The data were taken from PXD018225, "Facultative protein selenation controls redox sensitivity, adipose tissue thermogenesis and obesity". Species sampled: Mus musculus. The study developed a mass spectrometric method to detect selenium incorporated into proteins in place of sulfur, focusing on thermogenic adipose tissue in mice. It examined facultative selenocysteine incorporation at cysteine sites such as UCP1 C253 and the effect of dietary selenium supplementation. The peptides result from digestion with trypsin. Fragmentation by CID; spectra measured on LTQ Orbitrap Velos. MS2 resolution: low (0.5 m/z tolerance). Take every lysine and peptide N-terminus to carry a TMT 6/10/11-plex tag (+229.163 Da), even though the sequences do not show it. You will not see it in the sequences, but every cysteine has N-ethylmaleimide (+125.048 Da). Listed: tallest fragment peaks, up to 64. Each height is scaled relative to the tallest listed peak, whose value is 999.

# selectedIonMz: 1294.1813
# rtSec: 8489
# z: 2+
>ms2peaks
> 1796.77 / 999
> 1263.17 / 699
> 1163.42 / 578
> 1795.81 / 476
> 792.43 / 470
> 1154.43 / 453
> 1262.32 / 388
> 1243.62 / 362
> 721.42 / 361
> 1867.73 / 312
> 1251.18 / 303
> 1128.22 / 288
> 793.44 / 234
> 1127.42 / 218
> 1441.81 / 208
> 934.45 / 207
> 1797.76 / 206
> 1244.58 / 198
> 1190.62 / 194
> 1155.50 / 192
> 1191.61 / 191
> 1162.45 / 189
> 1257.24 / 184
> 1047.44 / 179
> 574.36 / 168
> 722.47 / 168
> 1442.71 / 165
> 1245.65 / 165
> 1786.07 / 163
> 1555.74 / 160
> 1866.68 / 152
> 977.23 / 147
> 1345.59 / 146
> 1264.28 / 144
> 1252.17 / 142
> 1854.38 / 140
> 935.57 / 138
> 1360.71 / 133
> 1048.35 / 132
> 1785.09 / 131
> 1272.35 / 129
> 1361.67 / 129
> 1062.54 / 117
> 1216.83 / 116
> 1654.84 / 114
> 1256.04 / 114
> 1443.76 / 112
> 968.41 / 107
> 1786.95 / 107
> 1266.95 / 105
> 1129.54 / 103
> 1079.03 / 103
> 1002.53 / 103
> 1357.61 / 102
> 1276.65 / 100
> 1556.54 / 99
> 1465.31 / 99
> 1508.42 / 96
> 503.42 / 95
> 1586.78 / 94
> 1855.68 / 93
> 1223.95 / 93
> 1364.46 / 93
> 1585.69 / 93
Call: SVSAFAPICNPVLCSWGK
Confidence: 0.99
Formula: C113[13C]8H185N25[15N]2O31S2
Theoretical neutral mass: 2586.3380 Da
Mass error: +3.9 ppm
Organism: Mus musculus
Assignments: y5 (934.45), y6 (1047.44), y8 (1243.62), y9 (1357.61), y10 (1585.69), y12 (1795.81), b3 (503.42), b4 (574.36), b5 (721.42), b6 (792.43), b8 (1002.53), b11 (1441.81), y7-NH3 (1129.54), b5 13C (722.47), b6 13C (793.44), y5 13C (935.57), y6 13C (1048.35), y8 13C (1244.58), b11 13C (1442.71), y10 13C (1586.78)